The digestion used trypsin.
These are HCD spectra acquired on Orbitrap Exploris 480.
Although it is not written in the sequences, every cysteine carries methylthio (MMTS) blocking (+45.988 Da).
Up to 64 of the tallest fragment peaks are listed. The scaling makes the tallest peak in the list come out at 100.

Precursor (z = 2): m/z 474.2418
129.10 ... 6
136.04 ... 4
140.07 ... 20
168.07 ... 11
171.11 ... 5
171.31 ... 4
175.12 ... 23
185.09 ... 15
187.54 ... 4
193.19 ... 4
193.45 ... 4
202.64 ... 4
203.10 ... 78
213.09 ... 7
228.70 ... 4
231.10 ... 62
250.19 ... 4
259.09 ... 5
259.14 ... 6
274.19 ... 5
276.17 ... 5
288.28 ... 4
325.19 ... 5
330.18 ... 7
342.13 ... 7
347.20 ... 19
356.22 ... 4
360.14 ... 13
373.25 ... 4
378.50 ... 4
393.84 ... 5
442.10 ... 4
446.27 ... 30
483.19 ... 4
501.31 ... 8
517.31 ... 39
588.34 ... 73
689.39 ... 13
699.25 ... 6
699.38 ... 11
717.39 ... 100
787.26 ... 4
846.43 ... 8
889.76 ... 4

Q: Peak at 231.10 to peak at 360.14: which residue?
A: A gap of 129.04 fits glutamate (E), residue mass 129.04.

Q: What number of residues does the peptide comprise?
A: The peptide is 9 residues long.

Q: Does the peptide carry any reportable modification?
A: No modification to report.

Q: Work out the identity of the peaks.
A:
y7: 717.39
a2: 203.10
y6: 588.34
b2: 231.10
y5: 517.31
y4: 446.27
y1: 175.12
y3: 347.20
b3: 360.14
y7-H2O: 699.38
y8: 846.43
b3-H2O: 342.13
y3-NH3: 330.18
b2-H2O: 213.09
y2-NH3: 259.14
y2: 276.17
EE internal: 259.09
AV internal: 171.11

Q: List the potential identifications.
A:
* TEEAAVATR	firm, 99%